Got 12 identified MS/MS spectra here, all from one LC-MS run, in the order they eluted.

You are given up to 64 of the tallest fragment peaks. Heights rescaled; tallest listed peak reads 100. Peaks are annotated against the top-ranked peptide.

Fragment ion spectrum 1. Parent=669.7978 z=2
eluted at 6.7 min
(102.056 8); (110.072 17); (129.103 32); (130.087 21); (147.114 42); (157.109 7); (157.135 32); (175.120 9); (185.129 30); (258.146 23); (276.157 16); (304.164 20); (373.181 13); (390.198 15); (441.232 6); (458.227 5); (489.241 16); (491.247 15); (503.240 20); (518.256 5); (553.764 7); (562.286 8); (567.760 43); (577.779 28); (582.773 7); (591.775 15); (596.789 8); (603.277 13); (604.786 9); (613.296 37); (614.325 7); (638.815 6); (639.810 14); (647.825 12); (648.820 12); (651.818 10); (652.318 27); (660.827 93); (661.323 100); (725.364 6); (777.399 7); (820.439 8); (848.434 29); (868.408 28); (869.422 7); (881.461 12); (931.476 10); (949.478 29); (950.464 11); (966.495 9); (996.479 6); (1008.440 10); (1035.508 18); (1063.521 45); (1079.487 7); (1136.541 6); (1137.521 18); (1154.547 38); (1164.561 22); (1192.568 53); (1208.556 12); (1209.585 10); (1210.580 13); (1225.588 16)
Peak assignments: {"b(8)": 868.408, "b(9)^2+ +H": 503.240, "b(10)^2+ +E": 567.760, "b(11)^2+ +A": 603.277, "b(2)-H2O": 276.157, "b(5)-NH3": 518.256, "Imm-E": 102.056, "Imm-H": 110.072}
Best hit: RHPSGFADHEAD
Conf.: 0.90

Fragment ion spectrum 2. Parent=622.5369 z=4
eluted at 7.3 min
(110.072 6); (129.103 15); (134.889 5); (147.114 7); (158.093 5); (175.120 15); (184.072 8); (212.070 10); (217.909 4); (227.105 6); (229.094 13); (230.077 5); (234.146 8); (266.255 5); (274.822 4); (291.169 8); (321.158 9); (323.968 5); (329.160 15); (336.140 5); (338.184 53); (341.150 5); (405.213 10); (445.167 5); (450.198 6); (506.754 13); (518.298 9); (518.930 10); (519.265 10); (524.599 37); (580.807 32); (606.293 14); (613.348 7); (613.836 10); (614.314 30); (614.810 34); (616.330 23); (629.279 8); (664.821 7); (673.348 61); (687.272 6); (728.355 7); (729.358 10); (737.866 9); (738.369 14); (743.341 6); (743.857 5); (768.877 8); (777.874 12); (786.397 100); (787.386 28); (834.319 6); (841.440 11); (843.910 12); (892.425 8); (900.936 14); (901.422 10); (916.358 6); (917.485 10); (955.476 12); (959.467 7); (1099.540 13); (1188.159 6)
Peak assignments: {"y(1) +R": 175.120, "y(10)^2+": 580.807, "y(11)^2+ +A": 616.330, "y(12)^2+ +N": 673.348, "y(13)^2+ +E": 737.866, "y(14)^2+ +P": 786.397, "y(14)^3+": 524.599, "y(15)^2+ +D": 843.910, "y(16)^2+ +N": 900.936, "b(2) +NN": 229.094, "b(4) +SE": 445.167, "b(6) +NQ": 687.272, "y(1)-NH3": 158.093, "y(13)-NH3^2+": 729.358, "y(16)-NH3^2+": 892.425, "b(2)-NH3": 212.070, "internal-PE": 227.105, "internal-ND": 230.077, "internal-PEN": 341.150, "y(13)^2+ iso1": 738.369}
Best hit: NNSENQNDPENAGSEGKEERLR
Conf.: 0.90
Probably co-isolated: RGDHYVLNGSK/2 at m/z 623.32, with y(1) 147.114, y(2) 234.146, y(3) 291.169, b(3) 329.160, y(4) 405.213, y(5) 518.298, b(5) 629.279, b(6) 728.355, b(7) 841.440, y(8) 917.485, b(8) 955.476, b(10) 1099.540

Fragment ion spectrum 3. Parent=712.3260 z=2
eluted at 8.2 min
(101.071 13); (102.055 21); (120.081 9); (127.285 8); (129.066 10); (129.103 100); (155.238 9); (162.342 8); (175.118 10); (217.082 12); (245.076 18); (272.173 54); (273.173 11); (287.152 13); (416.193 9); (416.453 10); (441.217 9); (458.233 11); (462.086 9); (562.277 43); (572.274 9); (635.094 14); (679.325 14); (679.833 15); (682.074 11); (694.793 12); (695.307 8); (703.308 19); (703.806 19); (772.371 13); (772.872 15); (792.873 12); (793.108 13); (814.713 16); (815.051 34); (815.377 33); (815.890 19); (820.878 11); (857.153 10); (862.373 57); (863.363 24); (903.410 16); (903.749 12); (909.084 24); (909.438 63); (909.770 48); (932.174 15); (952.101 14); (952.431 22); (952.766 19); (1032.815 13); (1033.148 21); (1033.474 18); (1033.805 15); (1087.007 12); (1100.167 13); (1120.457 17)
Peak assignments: {"y(1) +R": 175.118, "y(5)": 562.277, "y(10)": 1120.457, "b(7)": 862.373, "b(2)-NH3": 287.152, "b(3)-NH3": 416.193, "parent-H2O^2+": 703.308, "parent-NH3^2+": 703.806, "Imm-Q": 101.071, "Imm-E": 102.055, "Imm-F": 120.081}
Best hit: FREEGQDMGQAR
Conf.: 0.90

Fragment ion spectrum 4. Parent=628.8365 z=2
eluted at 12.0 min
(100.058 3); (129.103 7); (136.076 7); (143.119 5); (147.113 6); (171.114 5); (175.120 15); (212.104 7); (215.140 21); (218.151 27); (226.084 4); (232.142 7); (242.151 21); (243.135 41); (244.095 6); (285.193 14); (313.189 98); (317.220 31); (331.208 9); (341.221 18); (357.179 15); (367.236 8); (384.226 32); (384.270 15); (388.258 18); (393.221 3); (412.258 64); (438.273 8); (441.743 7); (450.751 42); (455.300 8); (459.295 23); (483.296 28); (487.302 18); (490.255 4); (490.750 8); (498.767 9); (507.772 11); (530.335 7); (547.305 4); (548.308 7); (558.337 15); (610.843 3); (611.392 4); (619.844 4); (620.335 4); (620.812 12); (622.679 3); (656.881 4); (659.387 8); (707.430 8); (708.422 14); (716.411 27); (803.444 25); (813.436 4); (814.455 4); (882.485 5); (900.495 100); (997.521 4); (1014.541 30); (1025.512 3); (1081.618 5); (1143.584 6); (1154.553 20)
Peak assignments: {"y(1) +R": 175.120, "y(2) +G": 232.142, "y(3) +V": 331.208, "y(5) +GV": 487.302, "y(6) +A": 558.337, "y(7) +T": 659.387, "y(8) +G": 716.411, "y(9) +S": 803.444, "y(10) +P": 900.495, "y(10)^2+": 450.751, "y(11) +N": 1014.541, "y(11)^2+": 507.772, "y(12) +E": 1143.584, "b(2) +IE": 243.135, "b(3) +N": 357.179, "y(9)-H2O^2+": 393.221, "y(10)-H2O": 882.485, "y(10)-H2O^2+": 441.743, "y(11)-NH3": 997.521, "y(11)-H2O^2+": 498.767, "a(2)": 215.140, "internal-NP": 212.104, "internal-EN-H2O": 226.084, "internal-EN": 244.095, "internal-GVVG": 313.189}
Best hit: IENPSGTAGVVGR
Conf.: 0.99

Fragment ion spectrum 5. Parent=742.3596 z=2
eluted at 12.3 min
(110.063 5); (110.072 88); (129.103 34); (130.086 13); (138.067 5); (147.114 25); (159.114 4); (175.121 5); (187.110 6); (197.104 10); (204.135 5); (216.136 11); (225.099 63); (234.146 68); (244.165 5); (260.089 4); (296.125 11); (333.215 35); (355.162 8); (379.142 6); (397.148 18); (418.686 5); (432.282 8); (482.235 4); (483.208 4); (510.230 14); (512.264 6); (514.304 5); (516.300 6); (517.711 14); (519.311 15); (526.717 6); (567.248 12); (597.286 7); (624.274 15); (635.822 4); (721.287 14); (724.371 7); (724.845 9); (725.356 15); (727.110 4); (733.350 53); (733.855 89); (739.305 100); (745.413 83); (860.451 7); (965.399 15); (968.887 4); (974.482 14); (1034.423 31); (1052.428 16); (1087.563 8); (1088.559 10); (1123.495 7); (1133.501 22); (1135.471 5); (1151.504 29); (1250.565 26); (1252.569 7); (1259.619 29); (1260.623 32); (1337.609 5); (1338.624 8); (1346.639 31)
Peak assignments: {"y(1) +K": 147.114, "y(2) +S": 234.146, "y(3) +V": 333.215, "y(4) +V": 432.282, "y(5) +S": 519.311, "y(7) +PE": 745.413, "y(8) +D": 860.451, "y(9) +N": 974.482, "y(10) +L": 1087.563, "y(12) +GD": 1259.619, "y(13) +S": 1346.639, "b(2) +HS": 225.099, "b(4) +GD": 397.148, "b(5) +L": 510.230, "b(6) +N": 624.274, "b(7) +D": 739.305, "b(8)^2+ +P": 418.686, "b(9) +E": 965.399, "b(9)^2+": 483.208, "b(10) +S": 1052.428, "b(10)^2+": 526.717, "b(11) +V": 1151.504, "b(12) +V": 1250.565, "b(13) +S": 1337.609, "y(1)-H2O": 129.103, "y(1)-NH3": 130.086, "y(2)-H2O": 216.136, "b(4)-H2O": 379.142, "b(7)-H2O": 721.287, "b(10)-H2O": 1034.423, "b(10)-H2O^2+": 517.711, "b(11)-H2O": 1133.501, "b(11)-H2O^2+": 567.248, "a(2)": 197.104, "a(5)": 482.235, "parent-H2O^2+": 733.350, "parent-NH3^2+": 733.855, "internal-SV-CO": 159.114, "internal-SV": 187.110, "internal-SGD": 260.089, "Imm-H": 110.072, "y(10) iso1": 1088.559, "y(12) iso1": 1260.623, "b(13) iso1": 1338.624}
Best hit: HSGDLNDPESVVSK
Conf.: 0.99

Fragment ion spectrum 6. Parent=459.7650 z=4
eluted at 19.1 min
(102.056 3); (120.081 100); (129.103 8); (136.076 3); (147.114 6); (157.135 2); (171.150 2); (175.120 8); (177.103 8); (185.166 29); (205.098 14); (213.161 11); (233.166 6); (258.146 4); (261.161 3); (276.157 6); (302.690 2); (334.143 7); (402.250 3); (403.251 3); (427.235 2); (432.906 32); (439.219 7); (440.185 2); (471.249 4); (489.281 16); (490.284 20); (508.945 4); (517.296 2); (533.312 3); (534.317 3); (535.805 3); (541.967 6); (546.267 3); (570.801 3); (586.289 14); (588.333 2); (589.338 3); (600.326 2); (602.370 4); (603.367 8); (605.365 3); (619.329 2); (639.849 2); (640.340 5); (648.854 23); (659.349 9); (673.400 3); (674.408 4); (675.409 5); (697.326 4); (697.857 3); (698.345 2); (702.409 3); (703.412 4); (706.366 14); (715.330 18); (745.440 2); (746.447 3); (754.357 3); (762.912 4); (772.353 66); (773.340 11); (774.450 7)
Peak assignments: {"y(1) +R": 175.120, "y(9)^2+": 535.805, "y(10)^2+ +E": 600.326, "y(11)^2+ +P": 648.854, "y(11)^3+": 432.906, "y(12)^2+ +D": 706.366, "y(12)^3+": 471.249, "y(13)^2+ +I": 762.912, "y(13)^3+": 508.945, "y(14)^3+ +V": 541.967, "b(2) +LV": 213.161, "y(11)-H2O^2+": 639.849, "y(11)-NH3^2+": 640.340, "y(12)-NH3^2+": 697.857, "a(2)": 185.166, "Imm-E": 102.056}
Best hit: LVVIDPEGGRQPMLRR
Conf.: 0.90
Probably co-isolated: FGEFYEK/2 at m/z 460.22, with y(1) 147.114, b(2) 205.098, y(2) 276.157, b(3) 334.143, y(3) 439.219, y(4) 586.289, y(5) 715.330, y(6) 772.353

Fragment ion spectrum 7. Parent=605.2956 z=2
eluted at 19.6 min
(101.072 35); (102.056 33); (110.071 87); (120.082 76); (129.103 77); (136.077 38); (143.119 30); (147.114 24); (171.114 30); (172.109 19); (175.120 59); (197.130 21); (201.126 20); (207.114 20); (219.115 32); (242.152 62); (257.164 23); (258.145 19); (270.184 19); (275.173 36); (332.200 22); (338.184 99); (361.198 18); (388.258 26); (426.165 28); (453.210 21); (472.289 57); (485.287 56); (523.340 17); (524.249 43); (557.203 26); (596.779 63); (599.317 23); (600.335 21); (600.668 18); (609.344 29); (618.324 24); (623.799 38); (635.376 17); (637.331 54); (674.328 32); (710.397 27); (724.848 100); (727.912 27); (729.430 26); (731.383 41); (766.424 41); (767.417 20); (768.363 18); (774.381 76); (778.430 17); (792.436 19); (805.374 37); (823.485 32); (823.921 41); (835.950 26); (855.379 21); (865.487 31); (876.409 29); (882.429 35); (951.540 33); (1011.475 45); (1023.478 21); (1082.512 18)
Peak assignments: {"y(1) +R": 175.120, "y(7)": 805.374, "y(8) +A": 876.409, "y(9) +F": 1023.478, "parent-NH3^2+": 596.779, "Imm-E": 102.056, "Imm-F": 120.082}
Best hit: VSFATDDEIGR
Conf.: 0.90
Probably co-isolated: RLPGVENVQLTHPSIR/3 at m/z 606.01, with y(4) 472.289, y(5) 609.344, y(6) 710.397, b(7) 766.424, b(8) 865.487, y(8) 951.540

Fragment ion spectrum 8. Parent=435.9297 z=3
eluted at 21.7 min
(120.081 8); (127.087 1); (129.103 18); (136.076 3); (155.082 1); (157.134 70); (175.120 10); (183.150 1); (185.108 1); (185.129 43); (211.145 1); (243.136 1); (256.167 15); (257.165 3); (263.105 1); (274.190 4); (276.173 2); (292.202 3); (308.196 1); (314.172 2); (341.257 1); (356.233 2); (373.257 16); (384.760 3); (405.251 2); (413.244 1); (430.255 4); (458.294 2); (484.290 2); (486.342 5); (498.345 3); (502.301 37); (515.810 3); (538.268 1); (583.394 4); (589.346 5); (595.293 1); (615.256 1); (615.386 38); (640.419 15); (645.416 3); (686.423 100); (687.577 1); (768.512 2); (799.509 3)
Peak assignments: {"y(1) +R": 175.120, "y(2) +V": 274.190, "y(3) +V": 373.257, "y(4) +I": 486.342, "y(5) +P": 583.394, "y(5)^2+": 292.202, "y(6) +G": 640.419, "y(7) +K": 768.512, "y(7)^2+": 384.760, "y(8)^2+ +F": 458.294, "y(9)^2+ +D": 515.810, "y(10)^2+ +F": 589.346, "b(2) +KF": 276.173, "b(4) +DF": 538.268, "y(2)-NH3": 257.165, "y(3)-NH3": 356.233, "parent-NH3^3+": 430.255, "Imm-F": 120.081}
Best hit: KFDFKGPIVVR
Conf.: 0.99
Probably co-isolated: ALALEVVR/2 at m/z 435.78, with b(2) 185.129, b(3) 256.167, y(4) 502.301, y(5) 615.386, y(6) 686.423, y(7) 799.509

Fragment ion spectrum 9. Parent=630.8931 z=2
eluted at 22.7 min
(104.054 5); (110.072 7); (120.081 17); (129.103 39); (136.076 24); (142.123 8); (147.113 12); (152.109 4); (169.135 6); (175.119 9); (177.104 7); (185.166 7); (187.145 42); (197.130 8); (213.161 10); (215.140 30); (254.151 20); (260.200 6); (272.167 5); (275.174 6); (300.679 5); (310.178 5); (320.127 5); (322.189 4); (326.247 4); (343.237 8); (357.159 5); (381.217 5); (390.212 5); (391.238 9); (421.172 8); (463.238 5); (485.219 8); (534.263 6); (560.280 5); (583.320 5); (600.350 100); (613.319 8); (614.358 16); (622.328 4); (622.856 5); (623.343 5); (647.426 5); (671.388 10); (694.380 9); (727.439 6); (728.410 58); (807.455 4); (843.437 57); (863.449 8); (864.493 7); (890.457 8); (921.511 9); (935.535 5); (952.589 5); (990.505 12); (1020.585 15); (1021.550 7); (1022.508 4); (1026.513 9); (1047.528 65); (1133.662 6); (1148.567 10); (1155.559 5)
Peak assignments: {"y(1) +K": 147.113, "y(2) +L": 260.200, "y(6)": 614.358, "y(7) +L": 727.439, "y(8) +H": 864.493, "y(9) +A": 935.535, "b(2) +VL": 213.161, "b(3) +L": 326.247, "b(6) +AHL": 647.426, "y(1)-H2O": 129.103, "a(2)": 185.166, "Imm-H": 110.072}
Best hit: VLLAHLPAGELK
Conf.: 0.90
Probably co-isolated: LTGFDGAPLTNR/2 at m/z 631.33, with y(1) 175.119, b(2) 215.140, y(3) 390.212, y(5) 600.350, y(6) 671.388, y(7) 728.410, y(8) 843.437, y(9) 990.505, y(10) 1047.528

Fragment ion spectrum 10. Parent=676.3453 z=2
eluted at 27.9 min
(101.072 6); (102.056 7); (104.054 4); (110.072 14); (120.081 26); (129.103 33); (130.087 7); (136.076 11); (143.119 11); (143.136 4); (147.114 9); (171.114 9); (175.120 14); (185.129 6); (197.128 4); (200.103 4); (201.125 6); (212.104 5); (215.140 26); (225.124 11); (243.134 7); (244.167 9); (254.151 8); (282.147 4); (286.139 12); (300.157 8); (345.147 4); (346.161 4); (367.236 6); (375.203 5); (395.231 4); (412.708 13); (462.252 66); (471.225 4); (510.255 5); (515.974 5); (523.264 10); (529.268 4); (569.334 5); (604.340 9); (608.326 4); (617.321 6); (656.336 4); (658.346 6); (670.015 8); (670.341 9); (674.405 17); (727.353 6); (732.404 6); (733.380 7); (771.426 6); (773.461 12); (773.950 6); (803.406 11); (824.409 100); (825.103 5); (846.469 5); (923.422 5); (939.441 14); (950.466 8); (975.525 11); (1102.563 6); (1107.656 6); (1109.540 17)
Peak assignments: {"y(1) +R": 175.120, "y(4) +YAN": 523.264, "y(5) +F": 670.341, "y(6) +G": 727.353, "y(7) +P": 824.409, "y(7)^2+": 412.708, "y(8) +D": 939.441, "y(10) +GL": 1109.540, "b(2) +EL": 243.134, "b(3) +G": 300.157, "b(2)-H2O": 225.124, "b(3)-H2O": 282.147, "b(4)-H2O": 395.231, "b(5)-H2O": 510.255, "a(1)": 102.056, "a(2)": 215.140, "internal-LG-CO": 143.119, "internal-LG": 171.114, "internal-GLD": 286.139, "Imm-F": 120.081, "Imm-Y": 136.076}
Best hit: ELGLDPGFYANR
Conf.: 0.90

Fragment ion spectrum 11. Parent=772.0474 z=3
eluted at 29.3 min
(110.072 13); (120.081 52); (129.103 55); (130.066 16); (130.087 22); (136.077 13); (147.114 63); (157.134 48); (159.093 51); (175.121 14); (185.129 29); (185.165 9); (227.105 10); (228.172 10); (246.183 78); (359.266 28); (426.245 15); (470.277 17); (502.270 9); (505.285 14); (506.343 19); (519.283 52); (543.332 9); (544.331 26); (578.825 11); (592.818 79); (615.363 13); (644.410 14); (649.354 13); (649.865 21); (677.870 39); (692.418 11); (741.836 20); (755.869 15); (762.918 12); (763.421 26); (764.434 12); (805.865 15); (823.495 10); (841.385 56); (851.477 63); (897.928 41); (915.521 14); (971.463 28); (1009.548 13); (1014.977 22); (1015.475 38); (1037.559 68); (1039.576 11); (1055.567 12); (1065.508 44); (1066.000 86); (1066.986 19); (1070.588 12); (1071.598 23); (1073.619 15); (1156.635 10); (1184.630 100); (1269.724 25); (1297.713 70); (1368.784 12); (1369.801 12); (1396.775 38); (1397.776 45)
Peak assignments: {"y(1) +R": 175.121, "y(12)^2+": 741.836, "y(13)^2+ +Q": 805.865, "y(14)^2+ +A": 841.385, "y(15)^2+ +I": 897.928, "y(16)^2+ +F": 971.463, "y(17)^2+ +S": 1014.977, "y(18)^2+ +T": 1065.508, "b(2) +AI": 185.129, "b(5)-H2O": 502.270, "a(2)": 157.134, "Imm-F": 120.081, "Imm-Y": 136.077, "Imm-W": 159.093, "y(17)^2+ iso1": 1015.475}
Best hit: AITSFIAQGEGDRAQNWMYR
Conf.: 0.90
Probably co-isolated: LAERPANVWFIVK/2 at m/z 771.95, with y(1) 147.114, y(2) 246.183, y(3) 359.266, b(4) 470.277, y(5) 692.418, b(8) 851.477, b(9) 1037.559, y(9) 1073.619, b(10) 1184.630, b(11) 1297.713

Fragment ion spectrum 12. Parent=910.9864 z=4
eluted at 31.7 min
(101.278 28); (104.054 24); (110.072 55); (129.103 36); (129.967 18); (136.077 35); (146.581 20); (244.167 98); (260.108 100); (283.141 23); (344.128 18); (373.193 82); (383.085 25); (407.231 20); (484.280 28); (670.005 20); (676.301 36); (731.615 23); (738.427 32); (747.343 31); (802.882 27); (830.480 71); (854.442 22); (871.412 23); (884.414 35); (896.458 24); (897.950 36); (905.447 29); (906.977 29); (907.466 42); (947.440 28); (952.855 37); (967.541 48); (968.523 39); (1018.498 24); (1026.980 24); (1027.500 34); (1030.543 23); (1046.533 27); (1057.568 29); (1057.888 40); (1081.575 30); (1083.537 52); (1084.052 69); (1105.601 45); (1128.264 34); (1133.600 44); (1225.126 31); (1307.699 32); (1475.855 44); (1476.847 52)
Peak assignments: {"y(2) +PK": 244.167, "y(3) +Y": 407.231, "y(7)": 830.480, "y(8) +H": 967.541, "y(13)": 1475.855, "y(13)^2+": 738.427, "b(2) +MQ": 260.108, "b(3) +L": 373.193, "b(14)^2+": 802.882, "b(15)^2+ +Y": 884.414, "b(19)^2+": 1083.537, "b(23)^3+": 854.442, "y(1)-H2O": 129.103, "internal-PAN": 283.141, "Imm-M": 104.054, "Imm-H": 110.072, "Imm-Y": 136.077, "y(13) iso1": 1476.847}
Best hit: MQLVNEAPSDREPHYATIIPANLIHPLNVYPK
Conf.: 0.90

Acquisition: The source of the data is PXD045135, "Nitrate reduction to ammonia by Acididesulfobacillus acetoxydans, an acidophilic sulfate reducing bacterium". The sample originates from Acididesulfobacillus acetoxydans. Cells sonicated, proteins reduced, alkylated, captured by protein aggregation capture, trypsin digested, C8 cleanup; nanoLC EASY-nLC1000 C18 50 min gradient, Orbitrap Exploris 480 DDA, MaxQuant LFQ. The sample was digested using trypsin. The instrument in this experiment was Orbitrap Exploris 480; ions were fragmented by HCD.